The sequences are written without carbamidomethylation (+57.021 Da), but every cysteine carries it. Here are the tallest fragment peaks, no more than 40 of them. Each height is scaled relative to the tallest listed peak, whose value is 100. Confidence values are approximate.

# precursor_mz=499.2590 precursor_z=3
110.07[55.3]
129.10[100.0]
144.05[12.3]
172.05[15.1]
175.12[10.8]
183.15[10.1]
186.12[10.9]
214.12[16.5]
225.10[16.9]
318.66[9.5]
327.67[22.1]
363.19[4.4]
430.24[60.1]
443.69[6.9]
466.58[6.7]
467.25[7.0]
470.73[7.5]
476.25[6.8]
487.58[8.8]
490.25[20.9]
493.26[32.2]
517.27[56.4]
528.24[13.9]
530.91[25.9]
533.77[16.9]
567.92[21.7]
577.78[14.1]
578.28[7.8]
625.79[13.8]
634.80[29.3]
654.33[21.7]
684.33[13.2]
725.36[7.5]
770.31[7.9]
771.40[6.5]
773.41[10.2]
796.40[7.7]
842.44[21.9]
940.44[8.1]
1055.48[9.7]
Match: KVNVDGSAAHSPTGR
Estimated probability: 99%
Precursor mass error: +0.8 ppm
Intensity explained: 67%
Cleavages seen: 11 of 14
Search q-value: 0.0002
From protein: Uncharacterized protein (BN1205_096700, A0A125YS48)
Protein positions: 855-869
Organism: Toxoplasma gondii
Neutral mass: 1494.755 Da
Residues the ladder does not order: G6-S7, P12-G14
Fragment annotation: 110.07 -> H immonium, 175.12 -> y1, 186.12 -> internal-VN-CO, 214.12 -> internal-VN, 225.10 -> internal-HS, 318.66 -> y6-H2O++, 327.67 -> y6++, 430.24 -> y4, 470.73 -> y10++, 490.25 -> b10++, 493.26 -> precursor-H2O+++, 517.27 -> y5, 528.24 -> y11++, 533.77 -> b11++, 577.78 -> y12++, 625.79 -> y13-H2O++, 634.80 -> y13++, 654.33 -> y6, 684.33 -> y14++, 725.36 -> y7, 771.40 -> b8, 796.40 -> y8, 842.44 -> b9, 940.44 -> y10, 1055.48 -> y11

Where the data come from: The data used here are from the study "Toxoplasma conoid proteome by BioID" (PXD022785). The sample under study is from Toxoplasma gondii RH. The study sought to identify conoid-associated proteins in Toxoplasma gondii tachyzoites by proximity biotinylation (BioID). Three apical bait proteins (SAS6L, RNG2, MORN3) were fused to the biotin ligase BirA*, and streptavidin-enriched proteins were compared with those from the untagged parental line by label-free spectral counting. Sample conditions: strain: RH Δku80 TATi; material: tachyzoites; treatment: biotin; dose: 150 µM; time: 24 h; medium: ED1 medium in human foreskin fibroblasts; extract: streptavidin pulldown. The digest was prepared with trypsin. Instrument | Q Exactive.